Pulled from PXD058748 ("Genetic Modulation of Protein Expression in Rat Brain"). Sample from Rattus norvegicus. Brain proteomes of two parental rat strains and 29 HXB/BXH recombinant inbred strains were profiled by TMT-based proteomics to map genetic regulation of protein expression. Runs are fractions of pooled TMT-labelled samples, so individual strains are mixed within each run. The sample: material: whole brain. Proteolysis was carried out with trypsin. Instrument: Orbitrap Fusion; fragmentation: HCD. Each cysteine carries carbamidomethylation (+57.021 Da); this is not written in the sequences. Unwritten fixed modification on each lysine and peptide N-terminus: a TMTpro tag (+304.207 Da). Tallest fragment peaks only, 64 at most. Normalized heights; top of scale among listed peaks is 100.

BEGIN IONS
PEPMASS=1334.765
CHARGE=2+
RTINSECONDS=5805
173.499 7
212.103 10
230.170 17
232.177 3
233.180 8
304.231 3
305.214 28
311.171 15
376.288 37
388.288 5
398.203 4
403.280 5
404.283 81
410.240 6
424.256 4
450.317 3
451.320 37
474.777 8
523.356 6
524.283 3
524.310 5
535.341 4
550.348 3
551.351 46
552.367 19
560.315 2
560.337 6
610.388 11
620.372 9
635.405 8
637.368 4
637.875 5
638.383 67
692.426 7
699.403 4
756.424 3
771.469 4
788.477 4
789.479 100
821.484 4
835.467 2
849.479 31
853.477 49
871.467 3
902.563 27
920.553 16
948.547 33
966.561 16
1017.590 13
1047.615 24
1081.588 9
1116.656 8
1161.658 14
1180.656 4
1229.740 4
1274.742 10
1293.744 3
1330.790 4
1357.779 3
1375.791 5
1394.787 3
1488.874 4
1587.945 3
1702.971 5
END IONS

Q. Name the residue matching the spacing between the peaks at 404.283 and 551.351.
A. Peak-to-peak difference 147.068; matches phenylalanine (F), residue mass 147.068.

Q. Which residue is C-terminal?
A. It is lysine (K).

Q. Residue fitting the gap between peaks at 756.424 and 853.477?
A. The gap is 97.053, which matches proline (P), residue mass 97.053.

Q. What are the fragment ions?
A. {"internal-PN": 212.10, "cleaved tag": 305.21, "internal-PNV": 311.17, "a1": 376.29, "internal-SPNV": 398.20, "b1": 404.28, "internal-PNVV": 410.24, "y1": 451.32, "a2": 523.36, "internal-PNVVN": 524.28, "y2-NH3": 535.34, "b2": 551.35, "y2": 552.37, "a3": 610.39, "b3-H2O": 620.37, "y3-CH4SO": 635.41, "internal-PNVVNL": 637.37, "b3": 638.38, "y4-CH4SO": 692.43, "y3": 699.40, "y4": 756.42, "y5-CH4SO": 789.48, "a5": 821.48, "y5-H2O": 835.47, "b5": 849.48, "y5": 853.48, "y6-CH4SO": 902.56, "a6": 920.55, "b6": 948.55, "y6": 966.56, "y7-CH4SO": 1017.59, "b7": 1047.62, "y7": 1081.59, "y8-CH4SO": 1116.66, "b8": 1161.66, "y8": 1180.66, "y9-CH4SO": 1229.74, "b9": 1274.74, "y9": 1293.74, "y10-CH4SO": 1330.79, "b10-H2O": 1357.78, "b10": 1375.79, "y10": 1394.79, "b11": 1488.87, "b12": 1587.95, "b13": 1702.97}

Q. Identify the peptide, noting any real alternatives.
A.
1. VFSPNVVNLTLVDLPGM[Oxidation]TK	secure, 99%

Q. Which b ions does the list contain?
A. b1, b2, b3, b5, b6, b7, b8, b9, b10, b11, b12 and b13.

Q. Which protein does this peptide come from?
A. Dynamin-1-like protein (Dnm1l, O35303), residues 147 to 165.

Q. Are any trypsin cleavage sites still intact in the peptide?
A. Zero missed sites.

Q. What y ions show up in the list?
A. y1, y2, y3, y4, y5, y6, y7, y8, y9 and y10.